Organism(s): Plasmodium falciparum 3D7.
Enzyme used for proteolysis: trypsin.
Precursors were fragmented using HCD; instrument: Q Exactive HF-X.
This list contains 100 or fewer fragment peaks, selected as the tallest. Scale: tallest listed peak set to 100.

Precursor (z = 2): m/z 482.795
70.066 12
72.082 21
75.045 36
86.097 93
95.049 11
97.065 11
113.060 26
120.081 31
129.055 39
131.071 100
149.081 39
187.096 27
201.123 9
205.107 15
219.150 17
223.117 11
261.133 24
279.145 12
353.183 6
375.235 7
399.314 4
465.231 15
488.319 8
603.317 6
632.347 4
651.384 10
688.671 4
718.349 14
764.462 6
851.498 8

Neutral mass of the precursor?
The m/z less the proton mass (1.00728), all multiplied by 2, is 963.575 Da.

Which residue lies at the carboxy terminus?
It is arginine (R).

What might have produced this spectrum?
ISLYLISR (prob. 99%)

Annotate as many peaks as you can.
375.235 = y3, 488.319 = y4, 651.384 = y5, 764.462 = y6, 851.498 = y7, 201.123 = b2, 86.097 = L/I immonium

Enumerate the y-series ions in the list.
y3, y4, y5, y6 and y7.

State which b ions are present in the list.
b2.

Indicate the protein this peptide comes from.
Phosphoinositide phosphatase SAC1 (PF3D7_1354200, Q8IDF9), residues 344 to 351.

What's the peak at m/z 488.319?
The signal at m/z 488.319 is annotated y4: the last 4 residues (LISR), charge 1+.